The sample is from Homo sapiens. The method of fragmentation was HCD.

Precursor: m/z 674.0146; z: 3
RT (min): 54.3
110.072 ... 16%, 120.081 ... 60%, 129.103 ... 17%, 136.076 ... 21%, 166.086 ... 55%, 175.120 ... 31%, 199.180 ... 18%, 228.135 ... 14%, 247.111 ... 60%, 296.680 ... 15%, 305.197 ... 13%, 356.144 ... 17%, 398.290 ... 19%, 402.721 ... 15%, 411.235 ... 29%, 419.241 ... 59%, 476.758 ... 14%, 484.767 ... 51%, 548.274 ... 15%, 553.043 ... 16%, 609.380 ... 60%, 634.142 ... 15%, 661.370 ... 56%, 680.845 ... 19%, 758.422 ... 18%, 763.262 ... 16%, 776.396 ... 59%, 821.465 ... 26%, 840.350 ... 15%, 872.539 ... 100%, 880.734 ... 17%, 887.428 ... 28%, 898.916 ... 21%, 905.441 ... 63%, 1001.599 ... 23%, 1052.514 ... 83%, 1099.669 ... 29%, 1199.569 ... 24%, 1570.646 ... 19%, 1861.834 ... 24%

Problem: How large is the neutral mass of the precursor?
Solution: The expression (m/z − 1.00728) × 3 evaluates to 2019.022 Da.

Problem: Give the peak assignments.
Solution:
y1	175.120
y3	419.241
y4	548.274
y5	661.370
y6	776.396
y7	905.441
y8	1052.514
y9	1199.569
b3	398.290
b5	609.380
b5(2+)	305.197
b7	821.465
b7(2+)	411.235
b8(2+)	484.767
y7-H2O	887.428
b5-NH3(2+)	296.680
b7-NH3(2+)	402.721
immonium F	120.081

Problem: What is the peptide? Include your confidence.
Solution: RKIPNPDFFEDLEPFR (99%)